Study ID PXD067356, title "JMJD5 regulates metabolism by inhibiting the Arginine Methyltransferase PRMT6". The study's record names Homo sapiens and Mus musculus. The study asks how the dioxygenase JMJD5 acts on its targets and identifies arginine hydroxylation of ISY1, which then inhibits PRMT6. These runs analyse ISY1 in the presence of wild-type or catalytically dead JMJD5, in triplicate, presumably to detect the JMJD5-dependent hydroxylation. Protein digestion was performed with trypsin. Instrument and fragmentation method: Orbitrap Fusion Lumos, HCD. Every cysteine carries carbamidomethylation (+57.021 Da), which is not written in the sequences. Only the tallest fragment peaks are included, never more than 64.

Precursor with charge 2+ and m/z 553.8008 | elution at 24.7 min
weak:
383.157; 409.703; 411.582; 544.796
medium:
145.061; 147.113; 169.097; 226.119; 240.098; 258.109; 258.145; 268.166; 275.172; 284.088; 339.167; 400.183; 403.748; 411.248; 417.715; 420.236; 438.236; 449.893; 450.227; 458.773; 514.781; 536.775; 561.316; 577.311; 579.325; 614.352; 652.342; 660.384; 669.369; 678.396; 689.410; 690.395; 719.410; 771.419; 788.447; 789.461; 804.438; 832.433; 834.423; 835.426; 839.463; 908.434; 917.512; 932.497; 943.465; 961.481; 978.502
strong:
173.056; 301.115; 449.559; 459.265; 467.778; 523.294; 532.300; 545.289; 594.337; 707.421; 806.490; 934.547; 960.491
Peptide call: [Carbamyl]-EQVIRYQK (90%)
Elemental formula: C48H79N15O15
Calculated monoisotopic mass: 1105.5880 Da
Precursor mass error: -0.9 ppm
Cleavages seen: 7 of 7
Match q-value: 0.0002
Observed mass: 1105.587 Da
Order not fixed by the main ion series: none
Peak annotations: 145.06 [a_1]; 147.11 [y_1]; 173.06 [b_1]; 258.15 [y_2-NH3]; 275.17 [y_2]; 284.09 [b_2-NH3]; 301.12 [b_2]; 383.16 [b_3-NH3]; 400.18 [b_3]; 403.75 [y_6^2]; 438.24 [y_3]; 459.27 [y_7-NH3^2]; 467.78 [y_7^2]; 544.80 [parent-H2O^2]; 545.29 [parent-NH3^2]; 561.32 [internal IRYQ]; 577.31 [y_4-NH3]; 594.34 [y_4]; 652.34 [b_5-NH3]; 669.37 [b_5]; 690.40 [y_5-NH3]; 707.42 [y_5]; 789.46 [y_6-NH3]; 804.44 [a_6]; 806.49 [y_6]; 832.43 [b_6]; 932.50 [a_7]; 934.55 [y_7]; 943.47 [b_7-NH3]; 960.49 [b_7]